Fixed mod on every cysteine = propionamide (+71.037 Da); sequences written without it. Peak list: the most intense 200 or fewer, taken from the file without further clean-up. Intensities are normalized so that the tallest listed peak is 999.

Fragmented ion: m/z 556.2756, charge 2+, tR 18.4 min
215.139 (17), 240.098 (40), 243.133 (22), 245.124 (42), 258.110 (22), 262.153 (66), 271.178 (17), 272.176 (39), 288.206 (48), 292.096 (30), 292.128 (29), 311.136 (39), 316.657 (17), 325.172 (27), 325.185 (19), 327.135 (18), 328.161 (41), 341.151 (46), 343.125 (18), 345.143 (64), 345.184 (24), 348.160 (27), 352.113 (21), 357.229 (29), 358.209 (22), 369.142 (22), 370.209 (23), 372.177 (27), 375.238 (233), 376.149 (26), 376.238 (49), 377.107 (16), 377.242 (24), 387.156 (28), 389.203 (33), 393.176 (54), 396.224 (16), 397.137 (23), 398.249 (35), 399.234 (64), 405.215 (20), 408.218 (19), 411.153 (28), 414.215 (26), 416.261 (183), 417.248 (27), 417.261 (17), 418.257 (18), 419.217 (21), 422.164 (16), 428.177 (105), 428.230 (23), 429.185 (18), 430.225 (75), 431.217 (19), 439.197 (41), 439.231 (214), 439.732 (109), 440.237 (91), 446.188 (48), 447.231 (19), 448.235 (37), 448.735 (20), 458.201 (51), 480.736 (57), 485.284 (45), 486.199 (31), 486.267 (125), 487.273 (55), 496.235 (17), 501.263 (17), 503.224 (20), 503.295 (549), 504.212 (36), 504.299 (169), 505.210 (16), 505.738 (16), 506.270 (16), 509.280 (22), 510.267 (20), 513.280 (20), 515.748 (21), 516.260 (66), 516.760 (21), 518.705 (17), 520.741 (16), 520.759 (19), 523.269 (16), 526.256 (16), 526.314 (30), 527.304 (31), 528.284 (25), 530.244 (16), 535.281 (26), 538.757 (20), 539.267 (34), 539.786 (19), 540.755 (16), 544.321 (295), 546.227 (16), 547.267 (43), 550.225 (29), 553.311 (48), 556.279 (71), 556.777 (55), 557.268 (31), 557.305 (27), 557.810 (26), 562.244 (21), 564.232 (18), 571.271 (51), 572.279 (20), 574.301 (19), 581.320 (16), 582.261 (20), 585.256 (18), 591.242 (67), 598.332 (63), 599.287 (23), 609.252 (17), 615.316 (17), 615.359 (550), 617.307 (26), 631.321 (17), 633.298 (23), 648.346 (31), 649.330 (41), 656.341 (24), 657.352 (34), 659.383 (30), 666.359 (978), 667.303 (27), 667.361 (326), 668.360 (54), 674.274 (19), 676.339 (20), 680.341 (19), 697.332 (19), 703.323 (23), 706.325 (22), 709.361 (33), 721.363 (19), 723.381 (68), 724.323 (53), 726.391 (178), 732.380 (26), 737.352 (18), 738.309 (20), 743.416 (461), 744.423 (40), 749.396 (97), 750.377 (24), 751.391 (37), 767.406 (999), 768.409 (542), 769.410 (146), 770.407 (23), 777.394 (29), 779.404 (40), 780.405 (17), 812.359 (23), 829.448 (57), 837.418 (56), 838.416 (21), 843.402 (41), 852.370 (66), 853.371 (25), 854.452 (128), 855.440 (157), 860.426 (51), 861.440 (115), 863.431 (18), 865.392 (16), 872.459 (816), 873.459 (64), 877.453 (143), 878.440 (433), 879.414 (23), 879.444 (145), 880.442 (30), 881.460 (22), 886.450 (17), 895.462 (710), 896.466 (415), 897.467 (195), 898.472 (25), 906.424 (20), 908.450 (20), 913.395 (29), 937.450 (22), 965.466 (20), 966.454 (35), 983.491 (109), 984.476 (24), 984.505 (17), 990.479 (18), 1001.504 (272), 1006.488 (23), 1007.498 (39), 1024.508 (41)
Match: SEQTYQLSR, probability 99%
Mods: none
Molecular formula: C46H74N14O18
Theoretical neutral mass: 1110.5306 Da
Bonds covered: 7 of 8
From protein: Syntaxin-binding protein 1 (STXBP1, P61764)
Protein positions: 469-477
Organism: Homo sapiens
Precursor neutral mass: 1110.537 Da
Peptide ends: one end was not made by the enzyme
Stretches of unproven order: S8-R9
Annotation:
internal-EQ-H2O 240.098
y2-NH3 245.124
internal-EQ 258.110
y2 262.153
internal-YQ 292.128
y5-NH3^2+ 325.172
b3-H2O 327.135
b3 345.143
y3-H2O 357.229
y3-NH3 358.209
y3 375.238
y3 M+1 376.238
y3 M+2 377.242
internal-QTY 393.176
internal-YQL 405.215
b4-H2O 428.177
y7-H2O^2+ 439.231
y7-H2O^2+ M+1 439.732
y7-H2O^2+ M+2 440.237
b4 446.188
y7^2+ 448.235
y7^2+ M+1 448.735
y4-H2O 485.284
y4-NH3 486.267
y4-NH3 M+1 487.273
y4 503.295
y4 M+1 504.299
precursor-H2O^2+ 547.267
b5-H2O 591.242
b5 609.252
y5-H2O 648.346
y5-NH3 649.330
y5 666.359
y5 M+1 667.361
y5 M+2 668.360
y6-H2O 749.396
y6-NH3 750.377
y6 767.406
y6 M+1 768.409
y6 M+2 769.410
y6 M+3 770.407
y7-H2O 877.453
y7-NH3 878.440
y7-NH3 M+1 879.444
y7-NH3 M+2 880.442
y7 895.462
y7 M+1 896.466
y7 M+2 897.467
y7 M+3 898.472
y8-H2O 1006.488
y8-NH3 1007.498
y8 1024.508

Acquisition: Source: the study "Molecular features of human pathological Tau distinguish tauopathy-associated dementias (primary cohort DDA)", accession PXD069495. The sample was obtained from Homo sapiens. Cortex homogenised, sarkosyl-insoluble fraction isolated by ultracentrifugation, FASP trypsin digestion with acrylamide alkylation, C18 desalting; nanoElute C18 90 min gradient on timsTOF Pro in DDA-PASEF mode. Recorded for this sample: material: cerebral cortex; clinical group: chronic traumatic encephalopathy; extract: sarkosyl-insoluble fraction. Digestion was done with trypsin. Instrument of acquisition: timsTOF Pro.